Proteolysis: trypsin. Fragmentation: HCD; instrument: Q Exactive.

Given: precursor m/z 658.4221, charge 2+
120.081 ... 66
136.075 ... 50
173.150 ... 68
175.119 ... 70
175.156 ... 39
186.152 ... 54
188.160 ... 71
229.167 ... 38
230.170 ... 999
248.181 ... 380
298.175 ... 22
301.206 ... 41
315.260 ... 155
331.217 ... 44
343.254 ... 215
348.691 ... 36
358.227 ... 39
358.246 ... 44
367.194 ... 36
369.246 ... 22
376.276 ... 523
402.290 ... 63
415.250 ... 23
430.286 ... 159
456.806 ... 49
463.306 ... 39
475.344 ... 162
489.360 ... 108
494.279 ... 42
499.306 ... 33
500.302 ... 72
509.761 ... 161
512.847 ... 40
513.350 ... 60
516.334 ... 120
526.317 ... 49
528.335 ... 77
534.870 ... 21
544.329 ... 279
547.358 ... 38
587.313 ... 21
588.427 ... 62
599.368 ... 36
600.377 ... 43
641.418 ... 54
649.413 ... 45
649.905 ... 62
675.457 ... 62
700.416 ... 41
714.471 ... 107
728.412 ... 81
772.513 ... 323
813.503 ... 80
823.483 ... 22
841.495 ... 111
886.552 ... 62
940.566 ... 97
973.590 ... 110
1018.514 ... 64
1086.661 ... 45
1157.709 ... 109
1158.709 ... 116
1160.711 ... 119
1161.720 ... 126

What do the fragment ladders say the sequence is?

Precursor neutral mass is 1314.830 Da (m/z 658.4221, charge state 2+).

y ladder (C-terminus first), start = water + proton (19.018):
y1 376.276: +357.258 = K(+229.16)
y2 475.344: +99.068 = V
y3 588.427: +113.083 = L/I
y4 675.457: +87.030 = S
y5 772.513: +97.056 = P
y6 886.552: +114.039 = N
y7 973.590: +87.038 = S
Last y ion to MH+: 342.25 = L/I with the terminal +229.16

Beginning at a proton (1.007), read the b ions from the N-terminus:
b1 343.254: +342.247 = L/I with the terminal +229.16
b2 430.286: +87.032 = S
b3 544.329: +114.043 = N
b5 728.412: +184.083 = a gap that fits P + S (order open)
b6 841.495: +113.083 = L/I
b7 940.566: +99.071 = V
Step from the last b ion to MH+ less water: 357.26 = K(+229.16)

It matches (tmt)-LSNPSLVK(tmt), which is 1314.828 Da by calculation. Note that the steps do not separate L from I.

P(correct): 99%
Ions assigned:
* 376.276 = y1 +K(tmt)
* 475.344 = y2 +V
* 588.427 = y3 +L
* 675.457 = y4 +S
* 772.513 = y5 +P
* 886.552 = y6 +N
* 973.590 = y7 +S
* 343.254 = b1 +(tmt)-L
* 430.286 = b2 +S
* 544.329 = b3 +N
* 728.412 = b5 +PS
* 841.495 = b6 +L
* 940.566 = b7 +V
* 526.317 = b3-H2O
* 823.483 = b6-H2O
* 315.260 = a1
* 402.290 = a2
* 516.334 = a3
* 700.416 = a5
* 813.503 = a6
* 649.413 = parent-H2O^2
* 649.905 = parent-NH3^2
* 298.175 = int. PSL
* 230.170 = intact tag